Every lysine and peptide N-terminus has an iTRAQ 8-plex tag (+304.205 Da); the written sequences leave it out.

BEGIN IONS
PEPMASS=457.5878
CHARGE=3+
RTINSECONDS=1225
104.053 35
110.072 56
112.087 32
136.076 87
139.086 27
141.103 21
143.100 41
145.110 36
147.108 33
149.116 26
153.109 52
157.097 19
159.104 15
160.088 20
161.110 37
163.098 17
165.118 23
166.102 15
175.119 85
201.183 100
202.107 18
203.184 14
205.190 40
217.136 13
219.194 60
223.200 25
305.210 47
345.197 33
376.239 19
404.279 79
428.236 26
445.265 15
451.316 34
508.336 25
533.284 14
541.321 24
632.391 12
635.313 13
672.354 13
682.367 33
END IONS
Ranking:
#1 VYDMLNRR (0.99)
Formula: C52[13C]7H99N18[15N]O16S | Calculated mass: 1369.7443 Da | Precursor error: -2.0 ppm | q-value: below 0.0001 | Protein match: RNA helicase (A0A3Q1GPB1) | Location: 167-174 | Taxon: Acanthochromis polyacanthus | Precursor neutral mass: 1369.742 Da
Annotation: 104.053 imm(M) | 112.087 imm(R-NH3) | 136.076 imm(Y) | 175.119 y(1) | 305.210 intact tag | 345.197 y(5)++ | 404.279 b(1) | 428.236 y(3)-NH3 | 445.265 y(3) | 541.321 y(4)-NH3 | 672.354 y(5)-NH3 | 682.367 b(3)

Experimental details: The analysed material came from Acanthochromis polyacanthus. Conditions of this sample: material: whole brain; time: juvenile, 5 weeks old; extract: protein, tryptic peptides, SCX fractionated; mixed channels: control and elevated CO2 (short-term, long-term, inter-generational) for sensitive and tolerant parental phenotypes. The proteins underwent trypsin digestion. Data acquired on Q Exactive HF.